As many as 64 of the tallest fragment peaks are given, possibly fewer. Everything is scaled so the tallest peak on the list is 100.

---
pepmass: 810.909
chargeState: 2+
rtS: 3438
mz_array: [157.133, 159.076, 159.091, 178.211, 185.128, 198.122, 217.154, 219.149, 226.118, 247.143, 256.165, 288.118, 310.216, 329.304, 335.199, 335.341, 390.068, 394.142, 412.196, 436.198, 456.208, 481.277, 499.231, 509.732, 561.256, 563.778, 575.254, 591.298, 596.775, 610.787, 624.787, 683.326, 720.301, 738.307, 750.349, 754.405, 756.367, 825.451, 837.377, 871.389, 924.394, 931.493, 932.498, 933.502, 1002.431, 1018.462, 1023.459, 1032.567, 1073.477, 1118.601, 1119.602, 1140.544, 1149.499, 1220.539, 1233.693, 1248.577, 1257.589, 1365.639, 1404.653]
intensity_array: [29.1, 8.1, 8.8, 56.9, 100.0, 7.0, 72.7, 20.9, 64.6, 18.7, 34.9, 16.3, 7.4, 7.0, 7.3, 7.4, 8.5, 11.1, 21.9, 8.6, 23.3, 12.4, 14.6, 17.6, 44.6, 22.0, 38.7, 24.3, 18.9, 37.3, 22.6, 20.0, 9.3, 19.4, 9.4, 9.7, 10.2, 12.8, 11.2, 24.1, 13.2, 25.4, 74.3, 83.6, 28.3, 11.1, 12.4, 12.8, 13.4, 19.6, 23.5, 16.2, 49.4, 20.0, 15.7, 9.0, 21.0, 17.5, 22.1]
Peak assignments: b2 = 185.128; y2 = 217.154; b3 = 256.165; a2 = 157.133; b12 = 1404.653; b10 2+ = 563.778; int PQW = 412.196; b11 = 1257.589; y11 2+ = 683.326; y11 = 1365.639; y9 = 1140.544; int PQWS = 499.231; b5 = 481.277; int DMF = 394.142; int PQWSKE = 756.367; imm. W = 159.091
Interpretation: IAAPQWSKEDMFVV
Conf.: fairly high
Formula: C75H113N17O21S
Theoretical neutral mass: 1619.8018 Da
Bond coverage: 6 of 13
Source protein: NADH ubiquinone oxidoreductase 20 kDa subunit (MSMEI_2206, I7G634)
Species: Mycolicibacterium smegmatis
Neutral mass: 1619.803 Da

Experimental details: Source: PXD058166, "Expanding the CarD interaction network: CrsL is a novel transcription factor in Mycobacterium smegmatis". This sample is of Mycolicibacterium smegmatis origin. Conditions of this sample: material: cells; genotype: wild type (untagged); time: stationary phase (24 h); medium: Middlebrook 7H9 with 0.2% glycerol and 0.05% Tween 80; extract: anti-FLAG immunoprecipitation eluate. enzyme=trypsin. Acquired on Orbitrap Fusion Lumos with HCD.